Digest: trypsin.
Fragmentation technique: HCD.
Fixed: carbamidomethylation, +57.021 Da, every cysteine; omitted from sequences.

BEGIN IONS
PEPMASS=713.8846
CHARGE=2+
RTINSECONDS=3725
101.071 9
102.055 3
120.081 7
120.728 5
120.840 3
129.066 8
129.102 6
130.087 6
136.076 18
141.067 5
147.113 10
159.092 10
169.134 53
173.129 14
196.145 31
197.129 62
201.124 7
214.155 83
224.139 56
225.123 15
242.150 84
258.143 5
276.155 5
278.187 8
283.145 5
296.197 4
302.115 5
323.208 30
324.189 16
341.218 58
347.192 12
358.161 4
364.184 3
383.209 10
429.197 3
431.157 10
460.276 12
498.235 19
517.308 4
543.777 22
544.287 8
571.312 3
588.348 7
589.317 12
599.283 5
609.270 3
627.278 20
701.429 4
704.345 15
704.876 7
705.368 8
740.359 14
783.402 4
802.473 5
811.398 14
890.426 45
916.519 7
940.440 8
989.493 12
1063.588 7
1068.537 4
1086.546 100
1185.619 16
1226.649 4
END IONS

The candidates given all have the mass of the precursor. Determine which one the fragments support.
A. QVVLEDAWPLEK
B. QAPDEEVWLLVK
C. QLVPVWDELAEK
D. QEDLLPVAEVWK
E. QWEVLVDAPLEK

QLVPVWDELAEK, candidate C. Matched b and y ions stand at 2 for A, 1 for B, 13 for C, 1 for D and 2 for E.

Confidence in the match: 0.99
Peaks accounted for: {"y1": 147.113, "y2": 276.155, "y3": 347.192, "y4": 460.276, "y5": 589.317, "y6": 704.345, "y7": 890.426, "y8": 989.493, "y9": 1086.546, "y9^2": 543.777, "y10": 1185.619, "b2": 242.150, "b3": 341.218, "y1-18": 129.102, "y1-17": 130.087, "y2-18": 258.143, "y5-18": 571.312, "y9-18": 1068.537, "b2-18": 224.139, "b2-17": 225.123, "b3-18": 323.208, "b3-17": 324.189, "a1": 101.071, "a2": 214.155, "precursor-18^2": 704.876, "precursor-17^2": 705.368, "internal-VP-28": 169.134, "internal-VP": 197.129, "internal-VPV": 296.197, "internal-WD": 302.115, "internal-DEL": 358.161, "internal-PVW": 383.209, "internal-DELA": 429.197, "internal-WDE": 431.157, "internal-PVWD": 498.235, "internal-PVWDE": 627.278, "internal-PVWDEL": 740.359, "imm E": 102.055, "imm W": 159.092}
Apparently also in the isolation window: SIYFNTLALAGTR [z=2] - b2 201.124, b3 364.184, y5 517.308, y6 588.348, y7 701.429, y8 802.473, y9 916.519, y10 1063.588, y11 1226.649